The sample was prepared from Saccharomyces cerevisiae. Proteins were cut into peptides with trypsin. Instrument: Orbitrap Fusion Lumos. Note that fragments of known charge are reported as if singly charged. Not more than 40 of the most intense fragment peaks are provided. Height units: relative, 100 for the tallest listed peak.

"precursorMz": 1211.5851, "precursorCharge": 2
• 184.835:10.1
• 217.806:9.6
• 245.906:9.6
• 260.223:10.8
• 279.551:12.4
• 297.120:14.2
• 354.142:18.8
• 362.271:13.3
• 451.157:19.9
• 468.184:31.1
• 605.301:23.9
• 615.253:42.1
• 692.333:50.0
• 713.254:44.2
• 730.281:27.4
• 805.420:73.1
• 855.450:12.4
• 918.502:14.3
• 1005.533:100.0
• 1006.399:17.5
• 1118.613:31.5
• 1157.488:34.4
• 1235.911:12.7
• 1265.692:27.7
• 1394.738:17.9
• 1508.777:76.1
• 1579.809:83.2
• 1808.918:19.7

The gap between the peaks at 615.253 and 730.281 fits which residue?
The match is aspartate (D): gap 115.028, residue mass 115.027.

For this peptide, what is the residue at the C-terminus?
Arginine, symbol R.

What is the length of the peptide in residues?
A total of 23 residues.

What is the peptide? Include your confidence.
[Gln->pyro-Glu]-QANGNFDIANEFISILSSANGTR [99%]

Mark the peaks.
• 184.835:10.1 unknown
• 217.806:9.6 unknown
• 245.906:9.6 unknown
• 260.223:10.8 unknown
• 279.551:12.4 unknown
• 297.120:14.2 b3
• 354.142:18.8 b4
• 362.271:13.3 unknown
• 451.157:19.9 b5-NH3
• 468.184:31.1 b5
• 605.301:23.9 y6
• 615.253:42.1 b6
• 692.333:50.0 y7
• 713.254:44.2 b7-NH3
• 730.281:27.4 b7
• 805.420:73.1 y8
• 855.450:12.4 unknown
• 918.502:14.3 y9
• 1005.533:100.0 y10
• 1006.399:17.5 unknown
• 1118.613:31.5 y11
• 1157.488:34.4 b11
• 1235.911:12.7 unknown
• 1265.692:27.7 y12
• 1394.738:17.9 y13
• 1508.777:76.1 y14
• 1579.809:83.2 y15
• 1808.918:19.7 unknown

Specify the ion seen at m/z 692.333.
That's y7 at m/z 692.333, in other words the last 7 residues (SSANGTR), charge 1+.